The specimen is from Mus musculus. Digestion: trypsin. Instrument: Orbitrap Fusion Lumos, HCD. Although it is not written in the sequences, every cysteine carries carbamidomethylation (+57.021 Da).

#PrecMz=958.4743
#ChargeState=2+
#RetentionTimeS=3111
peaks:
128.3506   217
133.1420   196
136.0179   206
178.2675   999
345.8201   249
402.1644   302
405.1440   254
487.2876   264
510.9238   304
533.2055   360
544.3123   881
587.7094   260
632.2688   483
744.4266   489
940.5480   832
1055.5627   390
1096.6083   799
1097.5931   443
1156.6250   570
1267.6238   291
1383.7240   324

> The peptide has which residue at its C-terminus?
That is serine (S).

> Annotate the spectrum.
487.2876	y5
544.3123	y6
744.4266	y8
940.5480	y10
1055.5627	y11
1156.6250	y12
1383.7240	y14
405.1440	b4
533.2055	b5
632.2688	b6
402.1644	SDAQ internal

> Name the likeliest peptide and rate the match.
MSDAQVQTDPVSIGPVGKS
Chance of being right: 99%

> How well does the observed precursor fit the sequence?
The computed m/z is 958.4751; the error is therefore -0.9 ppm.